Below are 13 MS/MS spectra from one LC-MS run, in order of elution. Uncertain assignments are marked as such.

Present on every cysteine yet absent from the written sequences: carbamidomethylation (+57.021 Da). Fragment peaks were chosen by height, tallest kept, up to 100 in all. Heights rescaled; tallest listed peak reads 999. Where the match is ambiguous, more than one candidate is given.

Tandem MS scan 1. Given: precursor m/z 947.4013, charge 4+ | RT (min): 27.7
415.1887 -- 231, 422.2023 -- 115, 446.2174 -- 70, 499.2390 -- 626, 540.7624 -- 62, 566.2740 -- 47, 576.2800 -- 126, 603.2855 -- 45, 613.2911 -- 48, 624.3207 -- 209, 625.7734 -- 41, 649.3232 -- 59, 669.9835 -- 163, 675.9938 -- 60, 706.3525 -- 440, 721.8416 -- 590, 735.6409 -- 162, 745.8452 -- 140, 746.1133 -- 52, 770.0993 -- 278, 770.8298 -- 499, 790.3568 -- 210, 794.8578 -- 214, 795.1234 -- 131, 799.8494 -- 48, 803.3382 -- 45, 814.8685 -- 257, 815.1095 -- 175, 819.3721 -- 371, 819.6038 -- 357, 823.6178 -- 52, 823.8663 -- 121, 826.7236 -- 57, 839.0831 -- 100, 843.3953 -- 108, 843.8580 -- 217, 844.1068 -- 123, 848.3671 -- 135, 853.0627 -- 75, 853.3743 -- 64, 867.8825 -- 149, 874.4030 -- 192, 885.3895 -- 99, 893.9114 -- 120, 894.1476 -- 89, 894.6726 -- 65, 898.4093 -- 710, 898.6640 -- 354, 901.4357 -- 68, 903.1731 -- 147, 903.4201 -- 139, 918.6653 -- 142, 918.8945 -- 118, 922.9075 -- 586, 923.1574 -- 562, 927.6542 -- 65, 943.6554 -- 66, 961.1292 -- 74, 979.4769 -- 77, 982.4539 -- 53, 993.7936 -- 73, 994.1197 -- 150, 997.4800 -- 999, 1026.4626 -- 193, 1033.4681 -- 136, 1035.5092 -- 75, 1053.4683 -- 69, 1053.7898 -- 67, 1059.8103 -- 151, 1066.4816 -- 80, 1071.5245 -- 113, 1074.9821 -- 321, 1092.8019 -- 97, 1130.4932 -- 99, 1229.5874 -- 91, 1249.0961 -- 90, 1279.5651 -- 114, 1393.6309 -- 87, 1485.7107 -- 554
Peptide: IWDPTPSHT(+79.97)PAGAATPGRGDT(+79.97)PGHAT(+79.97)PGHGGATSSAR (confidence 0.40); else IWDPTPS(+79.97)HTPAGAATPGRGDT(+79.97)PGHAT(+79.97)PGHGGATSSAR (confidence 0.15); else IWDPTPSHTPAGAAT(+79.97)PGRGDT(+79.97)PGHAT(+79.97)PGHGGATSSAR (confidence 0.10); else IWDPTPSHT(+79.97)PAGAAT(+79.97)PGRGDTPGHAT(+79.97)PGHGGATSSAR (confidence 0.05)
The doubt is over which residue is modified.
Observed mass: 3785.576 Da
What each peak is (top candidate):
* 415.1887 = b3
* 422.2023 = y9++
* 499.2390 = y11++
* 540.7624 = y12-H3PO4++
* 576.2800 = y13-H3PO4++
* 613.2911 = b5
* 649.3232 = y7
* 706.3525 = y8
* 721.8416 = y16-H3PO4++
* 770.8298 = y16++
* 843.3953 = y9
* 922.9075 = prec-H3PO4++++
* 923.1574 = prec-H3PO4++++ M+1
* 979.4769 = y11-H2O
* 997.4800 = y11
* 1033.4681 = b20++
* 1053.4683 = y22-H3PO4++
* 1074.9821 = b21-H3PO4++
* 1485.7107 = b15-H3PO4

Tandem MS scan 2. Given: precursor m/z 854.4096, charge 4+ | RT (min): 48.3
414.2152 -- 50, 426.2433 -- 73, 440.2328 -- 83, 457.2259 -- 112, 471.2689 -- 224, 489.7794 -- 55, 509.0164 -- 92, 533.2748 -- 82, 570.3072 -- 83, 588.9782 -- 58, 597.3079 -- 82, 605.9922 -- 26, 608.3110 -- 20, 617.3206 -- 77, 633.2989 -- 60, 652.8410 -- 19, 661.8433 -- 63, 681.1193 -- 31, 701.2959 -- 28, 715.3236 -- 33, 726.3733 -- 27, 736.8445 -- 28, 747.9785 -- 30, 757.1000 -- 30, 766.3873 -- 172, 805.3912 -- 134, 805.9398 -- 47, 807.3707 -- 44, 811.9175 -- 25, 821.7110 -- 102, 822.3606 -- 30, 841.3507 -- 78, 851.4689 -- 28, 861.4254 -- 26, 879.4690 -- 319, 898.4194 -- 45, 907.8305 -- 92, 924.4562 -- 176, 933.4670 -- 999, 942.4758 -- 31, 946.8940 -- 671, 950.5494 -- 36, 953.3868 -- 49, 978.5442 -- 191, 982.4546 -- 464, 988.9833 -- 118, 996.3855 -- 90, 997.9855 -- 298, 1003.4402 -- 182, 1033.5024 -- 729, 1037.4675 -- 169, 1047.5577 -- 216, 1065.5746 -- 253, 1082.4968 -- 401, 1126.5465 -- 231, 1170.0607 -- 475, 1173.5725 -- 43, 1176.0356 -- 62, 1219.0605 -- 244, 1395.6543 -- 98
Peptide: EGRPPATGLVSWAEPEQRPEASVQFGS(+79.97)PQAR (confidence 0.90)
Source protein: Transmembrane protein C16orf54 (C16orf54, Q6UWD8)
Protein's organism: Homo sapiens
Observed mass: 3413.609 Da
What each peak is:
* 440.2328 = b4
* 471.2689 = y4
* 489.7794 = b10++
* 597.3079 = y6-H3PO4
* 608.3110 = b6
* 617.3206 = b12-H2O++
* 652.8410 = b13-H2O++
* 661.8433 = b13++
* 726.3733 = b14++
* 766.3873 = b8
* 805.3912 = y14++
* 879.4690 = b9
* 933.4670 = y17-H3PO4++
* 950.5494 = a10
* 953.3868 = y8-NH3
* 978.5442 = b10
* 982.4546 = y17++
* 997.9855 = y18-H3PO4++
* 1033.5024 = y19-H3PO4++
* 1047.5577 = b11-H2O
* 1065.5746 = b11
* 1082.4968 = y19++
* 1126.5465 = y20-H3PO4++
* 1170.0607 = y21-H3PO4++
* 1173.5725 = b22++
* 1219.0605 = y21++
* 1395.6543 = y25-NH3++

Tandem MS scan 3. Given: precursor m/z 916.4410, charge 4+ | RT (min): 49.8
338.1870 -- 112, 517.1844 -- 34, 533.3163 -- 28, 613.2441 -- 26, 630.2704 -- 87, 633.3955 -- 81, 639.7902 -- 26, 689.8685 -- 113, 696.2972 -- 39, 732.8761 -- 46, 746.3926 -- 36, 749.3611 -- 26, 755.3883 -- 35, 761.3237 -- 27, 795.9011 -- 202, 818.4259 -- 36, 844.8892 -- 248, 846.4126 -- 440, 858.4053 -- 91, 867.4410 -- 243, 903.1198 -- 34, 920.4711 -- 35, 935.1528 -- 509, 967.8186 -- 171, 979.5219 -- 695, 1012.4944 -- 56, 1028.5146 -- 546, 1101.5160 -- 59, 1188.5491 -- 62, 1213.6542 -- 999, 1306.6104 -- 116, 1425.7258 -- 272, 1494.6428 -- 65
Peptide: NADSELMPPPPERGDPPRLS(+79.97)PDPVAGSAVSQELR via the M+1 peak (confidence 0.60)
Observed mass: 3661.735 Da (M+1 peak)
What each peak is:
* 517.1844 = b5
* 613.2441 = b6-NH3
* 630.2704 = b6
* 761.3237 = b7
* 844.8892 = y16-NH3++
* 903.1198 = y25+++
* 967.8186 = y27+++
* 979.5219 = y19-H3PO4++
* 1028.5146 = y19++
* 1213.6542 = y12
* 1425.7258 = y14

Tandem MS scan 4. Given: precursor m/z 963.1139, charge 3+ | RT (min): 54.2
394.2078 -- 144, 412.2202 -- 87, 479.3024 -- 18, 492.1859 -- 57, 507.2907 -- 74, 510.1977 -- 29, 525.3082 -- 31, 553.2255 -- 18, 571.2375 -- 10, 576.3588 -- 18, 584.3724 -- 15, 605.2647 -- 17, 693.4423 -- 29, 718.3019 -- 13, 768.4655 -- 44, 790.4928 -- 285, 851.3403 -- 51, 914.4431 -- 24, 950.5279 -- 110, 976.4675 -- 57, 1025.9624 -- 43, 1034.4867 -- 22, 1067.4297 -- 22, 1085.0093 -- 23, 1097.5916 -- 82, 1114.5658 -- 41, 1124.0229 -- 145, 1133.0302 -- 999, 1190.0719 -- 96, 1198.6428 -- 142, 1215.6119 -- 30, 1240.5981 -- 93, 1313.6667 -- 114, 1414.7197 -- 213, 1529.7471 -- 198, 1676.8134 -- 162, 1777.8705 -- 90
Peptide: S(+79.97)LQTLPTDSSTFDTDTFCPPRPKPV (confidence 0.80); else SLQT(+79.97)LPTDSSTFDTDTFCPPRPKPV (confidence 0.15)
The doubt is over which residue is modified.
Source protein: Mitochondrial dynamics protein MIEF1 (MIEF1, Q9NQG6)
Protein's organism: Homo sapiens
Observed mass: 2886.320 Da
What each peak is (top candidate):
* 412.2202 = b4-H3PO4
* 492.1859 = b4-H2O
* 510.1977 = b4
* 525.3082 = b5-H3PO4
* 576.3588 = internal-PPRPK
* 605.2647 = b5-H2O
* 693.4423 = y6
* 790.4928 = y7
* 950.5279 = y8
* 976.4675 = y17++
* 1097.5916 = y9
* 1124.0229 = y20-H2O++
* 1133.0302 = y20++
* 1198.6428 = y10
* 1313.6667 = y11
* 1414.7197 = y12
* 1529.7471 = y13
* 1676.8134 = y14
* 1777.8705 = y15

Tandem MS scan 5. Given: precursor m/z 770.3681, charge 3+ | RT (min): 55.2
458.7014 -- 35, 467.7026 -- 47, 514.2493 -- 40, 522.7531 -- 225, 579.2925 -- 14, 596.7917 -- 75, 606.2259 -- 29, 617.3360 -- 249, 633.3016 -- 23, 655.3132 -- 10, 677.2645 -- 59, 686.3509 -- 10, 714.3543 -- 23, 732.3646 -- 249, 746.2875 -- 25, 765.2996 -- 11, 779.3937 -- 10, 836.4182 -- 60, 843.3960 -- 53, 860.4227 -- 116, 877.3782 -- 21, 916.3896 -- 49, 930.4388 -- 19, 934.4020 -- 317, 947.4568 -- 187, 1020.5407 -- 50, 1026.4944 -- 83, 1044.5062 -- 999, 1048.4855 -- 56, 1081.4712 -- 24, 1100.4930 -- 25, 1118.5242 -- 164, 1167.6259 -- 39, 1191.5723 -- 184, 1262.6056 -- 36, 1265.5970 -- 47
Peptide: S(+79.97)HSTIASLGLAFPSQN(+0.98)GSAAVGR (confidence 0.90)
Source protein: Lysosomal-trafficking regulator (LYST, Q99698)
Protein's organism: Homo sapiens
Observed mass: 2308.082 Da
What each peak is:
* 458.7014 = b9-H2O++
* 467.7026 = b9++
* 514.2493 = y11-NH3++
* 522.7531 = y11++
* 579.2925 = b6-H3PO4
* 606.2259 = b5
* 617.3360 = y7
* 633.3016 = b12++
* 677.2645 = b6
* 714.3543 = y8-H2O
* 732.3646 = y8
* 746.2875 = b7-H2O
* 779.3937 = b8-H3PO4
* 836.4182 = b9-H3PO4
* 843.3960 = y9-NH3
* 860.4227 = y9
* 877.3782 = b8
* 916.3896 = b9-H2O
* 930.4388 = y10-NH3
* 934.4020 = b9
* 947.4568 = y10
* 1020.5407 = b11-H3PO4
* 1026.4944 = y11-H2O
* 1044.5062 = y11
* 1118.5242 = b11
* 1167.6259 = b12-H3PO4
* 1191.5723 = y12
* 1262.6056 = y13
* 1265.5970 = b12

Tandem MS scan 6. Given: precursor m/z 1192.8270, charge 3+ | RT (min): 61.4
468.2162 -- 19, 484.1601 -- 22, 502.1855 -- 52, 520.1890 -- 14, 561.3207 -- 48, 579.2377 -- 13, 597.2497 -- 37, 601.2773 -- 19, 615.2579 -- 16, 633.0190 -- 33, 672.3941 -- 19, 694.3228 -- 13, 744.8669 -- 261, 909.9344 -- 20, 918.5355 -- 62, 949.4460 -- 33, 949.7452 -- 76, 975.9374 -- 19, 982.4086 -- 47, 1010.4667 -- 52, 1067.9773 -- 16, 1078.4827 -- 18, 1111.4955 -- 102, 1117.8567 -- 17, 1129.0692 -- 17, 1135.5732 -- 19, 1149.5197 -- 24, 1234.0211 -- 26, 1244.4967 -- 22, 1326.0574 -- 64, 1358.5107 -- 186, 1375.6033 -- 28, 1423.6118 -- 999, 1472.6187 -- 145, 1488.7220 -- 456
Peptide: DSTESIPVS(+79.97)DEDSDAMVDDPNDEDFVPFRPR (confidence 0.85)
Source protein: Zinc finger MYM-type protein 3 (ZMYM3, Q14202)
Protein's organism: Homo sapiens
Observed mass: 3575.459 Da
What each peak is:
* 520.1890 = b5
* 615.2579 = b6-H2O
* 672.3941 = y5
* 744.8669 = y12++
* 918.5355 = y7
* 1010.4667 = y17++
* 1067.9773 = y18++
* 1111.4955 = y19++
* 1423.6118 = y25-H3PO4++
* 1472.6187 = y25++
* 1488.7220 = y12

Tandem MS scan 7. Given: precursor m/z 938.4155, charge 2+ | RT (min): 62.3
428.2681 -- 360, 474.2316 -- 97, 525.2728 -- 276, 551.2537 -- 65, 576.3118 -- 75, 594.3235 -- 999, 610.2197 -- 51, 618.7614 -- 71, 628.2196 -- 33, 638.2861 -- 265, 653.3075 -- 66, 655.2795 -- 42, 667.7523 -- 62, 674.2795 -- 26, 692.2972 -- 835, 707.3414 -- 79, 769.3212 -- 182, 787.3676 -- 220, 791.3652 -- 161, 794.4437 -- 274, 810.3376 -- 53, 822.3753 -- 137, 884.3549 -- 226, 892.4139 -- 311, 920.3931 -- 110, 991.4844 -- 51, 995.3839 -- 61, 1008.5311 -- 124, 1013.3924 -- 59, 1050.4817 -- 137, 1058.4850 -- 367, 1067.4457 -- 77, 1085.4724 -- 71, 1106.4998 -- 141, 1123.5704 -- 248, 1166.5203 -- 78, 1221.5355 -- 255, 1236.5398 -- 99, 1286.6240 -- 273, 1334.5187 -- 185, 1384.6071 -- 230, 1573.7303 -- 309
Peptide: AWSFYDDVTVPS(+79.97)PPSK (confidence 0.55); else AWSFYDDVTVPSPPS(+79.97)K (confidence 0.30)
The doubt is over which residue is modified.
Source protein: RNA N(6)-adenosine-methyltransferase METTL16 (METTL16, Q86W50)
Protein's organism: Homo sapiens
Observed mass: 1874.816 Da
What each peak is (top candidate):
* 594.3235 = y6-H3PO4
* 655.2795 = b5
* 674.2795 = y6-H2O
* 692.2972 = y6
* 791.3652 = y7
* 794.4437 = y8-H3PO4
* 892.4139 = y8
* 991.4844 = y9
* 1008.5311 = y10-H3PO4
* 1067.4457 = b9-H2O
* 1106.4998 = y10
* 1123.5704 = y11-H3PO4
* 1166.5203 = b10-H2O
* 1221.5355 = y11
* 1286.6240 = y12-H3PO4
* 1384.6071 = y12

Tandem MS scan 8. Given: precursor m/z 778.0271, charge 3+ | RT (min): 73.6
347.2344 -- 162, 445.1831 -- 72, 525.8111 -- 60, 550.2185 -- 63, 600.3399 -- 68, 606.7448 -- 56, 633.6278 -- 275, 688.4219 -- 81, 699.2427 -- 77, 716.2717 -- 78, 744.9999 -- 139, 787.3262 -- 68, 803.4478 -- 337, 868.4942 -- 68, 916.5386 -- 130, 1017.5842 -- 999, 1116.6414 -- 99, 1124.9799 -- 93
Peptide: SASSNS(+79.97)AEAGGDTVTLDDILSLK via the M+1 peak (confidence 0.25); else S(+79.97)ASSNSAEAGGDTVTLDDILSLK via the M+1 peak (confidence 0.20); else SASS(+79.97)NSAEAGGDTVTLDDILSLK via the M+1 peak (confidence 0.20); else SAS(+79.97)SNSAEAGGDTVTLDDILSLK via the M+1 peak (confidence 0.20)
The doubt is over which residue is modified.
Source protein: Transcription factor 20 (TCF20, Q9UGU0)
Protein's organism: Homo sapiens
Observed mass: 2331.059 Da (M+1 peak)
What each peak is (top candidate):
* 347.2344 = y3
* 600.3399 = y11-H2O++
* 688.4219 = y6
* 716.2717 = b8-H3PO4
* 787.3262 = b9-H3PO4
* 803.4478 = y7
* 916.5386 = y8
* 1017.5842 = y9
* 1116.6414 = y10

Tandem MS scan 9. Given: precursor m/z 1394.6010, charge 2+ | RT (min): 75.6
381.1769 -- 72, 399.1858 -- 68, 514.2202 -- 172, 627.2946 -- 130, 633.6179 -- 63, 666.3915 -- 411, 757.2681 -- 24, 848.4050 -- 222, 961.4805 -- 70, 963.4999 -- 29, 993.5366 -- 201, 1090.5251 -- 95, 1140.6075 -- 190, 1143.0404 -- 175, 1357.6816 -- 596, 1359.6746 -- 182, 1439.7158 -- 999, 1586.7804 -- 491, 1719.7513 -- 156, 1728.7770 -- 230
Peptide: SFDQDS(+79.97)DVDIFPSDFPTEPPSLPR (confidence 0.30); else S(+79.97)FDQDSDVDIFPSDFPTEPPSLPR (confidence 0.25)
The doubt is over which residue is modified.
Observed mass: 2787.187 Da
What each peak is (top candidate):
* 666.3915 = y6
* 993.5366 = y9
* 1140.6075 = y10
* 1439.7158 = y13
* 1586.7804 = y14

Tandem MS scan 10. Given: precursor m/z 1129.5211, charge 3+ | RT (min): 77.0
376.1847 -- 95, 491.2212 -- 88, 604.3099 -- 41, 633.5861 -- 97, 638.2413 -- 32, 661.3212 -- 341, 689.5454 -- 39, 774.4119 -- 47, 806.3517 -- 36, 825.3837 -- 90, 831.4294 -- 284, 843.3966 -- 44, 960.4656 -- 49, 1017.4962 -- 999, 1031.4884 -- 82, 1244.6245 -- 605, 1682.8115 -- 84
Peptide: NTPSM(+15.99)QALGES(+79.97)PESSSSELLNLGEGLGLDSNR via the M+1 peak (confidence 0.35); else NT(+79.97)PSM(+15.99)QALGESPESSSSELLNLGEGLGLDSNR via the M+1 peak (confidence 0.15); else NTPS(+79.97)M(+15.99)QALGESPESSSSELLNLGEGLGLDSNR via the M+1 peak (confidence 0.10); else NTPSM(+15.99)QALGESPESSSS(+79.97)ELLNLGEGLGLDSNR via the M+1 peak (confidence 0.05)
The doubt is over which residue is modified.
Observed mass: 3385.541 Da (M+1 peak)
What each peak is (top candidate):
* 491.2212 = y4
* 604.3099 = y5
* 661.3212 = y6
* 774.4119 = y7
* 831.4294 = y8
* 960.4656 = y9
* 1017.4962 = y10
* 1244.6245 = y12

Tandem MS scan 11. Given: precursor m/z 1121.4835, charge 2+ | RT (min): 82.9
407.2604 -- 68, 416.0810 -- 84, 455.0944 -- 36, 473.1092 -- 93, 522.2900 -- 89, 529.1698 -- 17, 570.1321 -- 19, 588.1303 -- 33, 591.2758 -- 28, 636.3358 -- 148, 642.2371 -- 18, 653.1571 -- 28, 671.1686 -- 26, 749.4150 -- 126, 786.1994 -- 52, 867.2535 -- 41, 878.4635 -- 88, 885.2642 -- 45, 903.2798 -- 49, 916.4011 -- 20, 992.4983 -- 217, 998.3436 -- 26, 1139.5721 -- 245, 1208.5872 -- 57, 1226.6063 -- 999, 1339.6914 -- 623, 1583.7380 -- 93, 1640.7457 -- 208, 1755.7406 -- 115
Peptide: VDT(+79.97)DGN(+0.98)GYISFNELNDLFK (confidence 0.90)
Source protein: Plastin-2 (LCP1, P13796)
Protein's organism: Homo sapiens
Observed mass: 2240.952 Da
What each peak is:
* 407.2604 = y3
* 522.2900 = y4
* 636.3358 = y5
* 642.2371 = b7-H3PO4
* 749.4150 = y6
* 878.4635 = y7
* 885.2642 = b8-H2O
* 903.2798 = b8
* 992.4983 = y8
* 998.3436 = b9-H2O
* 1139.5721 = y9
* 1208.5872 = y10-H2O
* 1226.6063 = y10
* 1339.6914 = y11

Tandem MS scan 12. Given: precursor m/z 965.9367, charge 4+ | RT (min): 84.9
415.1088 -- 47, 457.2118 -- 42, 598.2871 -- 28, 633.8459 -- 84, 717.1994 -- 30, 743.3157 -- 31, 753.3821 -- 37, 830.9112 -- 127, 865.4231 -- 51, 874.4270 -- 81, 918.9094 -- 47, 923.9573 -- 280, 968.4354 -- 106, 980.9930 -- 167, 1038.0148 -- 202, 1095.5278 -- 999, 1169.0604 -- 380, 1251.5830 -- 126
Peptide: NRPEERPTFEYIQSVLDDFYTATESQY(+79.97)QQQP via the M+1 peak (confidence 0.20); else NRPEERPTFEYIQSVLDDFYTATES(+79.97)QYQQQP via the M+1 peak (confidence 0.15); else NRPEERPTFEYIQSVLDDFYTAT(+79.97)ESQYQQQP via the M+1 peak (confidence 0.10); else NRPEERPTFEYIQSVLDDFYT(+79.97)ATESQYQQQP via the M+1 peak (confidence 0.10)
The doubt is over which residue is modified.
Observed mass: 3859.718 Da (M+1 peak)
What each peak is (top candidate):
* 830.9112 = b13++
* 865.4231 = b14-H2O++
* 874.4270 = b14++
* 923.9573 = b15++
* 1038.0148 = b17++
* 1095.5278 = b18++
* 1169.0604 = b19++

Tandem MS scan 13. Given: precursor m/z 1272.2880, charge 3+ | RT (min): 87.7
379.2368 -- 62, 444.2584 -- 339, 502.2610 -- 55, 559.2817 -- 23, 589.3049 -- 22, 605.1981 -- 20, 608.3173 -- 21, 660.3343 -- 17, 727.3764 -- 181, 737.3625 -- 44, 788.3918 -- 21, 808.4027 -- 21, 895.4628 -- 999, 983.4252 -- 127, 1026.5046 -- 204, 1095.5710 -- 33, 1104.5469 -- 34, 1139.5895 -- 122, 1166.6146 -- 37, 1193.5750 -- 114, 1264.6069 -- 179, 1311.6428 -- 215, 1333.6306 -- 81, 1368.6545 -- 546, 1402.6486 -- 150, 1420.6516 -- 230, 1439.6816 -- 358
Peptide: APPLPDS(+79.97)PQPLASSPGPW(+15.99)GLEALAGGDLMPAPADPTAR via the M+1 peak (confidence 0.55); else APPLPDS(+79.97)PQPLASSP(+15.99)GPWGLEALAGGDLMPAPADPTAR via the M+1 peak (confidence 0.30)
The doubt is over which residue is modified.
Source protein: F-BAR domain only protein 1 (FCHO1, O14526)
Protein's organism: Homo sapiens
Observed mass: 3813.842 Da (M+1 peak)
What each peak is (top candidate):
* 379.2368 = b4
* 444.2584 = y4
* 559.2817 = y5
* 605.1981 = internal-PDS(+79.97)PQ
* 660.3343 = b7-H3PO4
* 727.3764 = y7
* 895.4628 = y9
* 983.4252 = b9
* 1026.5046 = y10
* 1095.5710 = b11-H3PO4
* 1139.5895 = y11
* 1166.6146 = b12-H3PO4
* 1193.5750 = b11
* 1264.6069 = b12
* 1311.6428 = y13
* 1333.6306 = b13-H2O
* 1368.6545 = y14
* 1420.6516 = b14-H2O
* 1439.6816 = y15

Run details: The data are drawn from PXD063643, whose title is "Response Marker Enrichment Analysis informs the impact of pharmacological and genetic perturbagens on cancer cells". The sample material stems from Homo sapiens. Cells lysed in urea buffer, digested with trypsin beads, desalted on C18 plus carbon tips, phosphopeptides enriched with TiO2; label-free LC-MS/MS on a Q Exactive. Sample conditions: strain: MV4-11; material: acute myeloid leukaemia cell line cells; health: acute myeloid leukaemia; extract: phosphopeptide enrichment (TiO2). The proteins were cleaved with trypsin. The instrument was Q Exactive.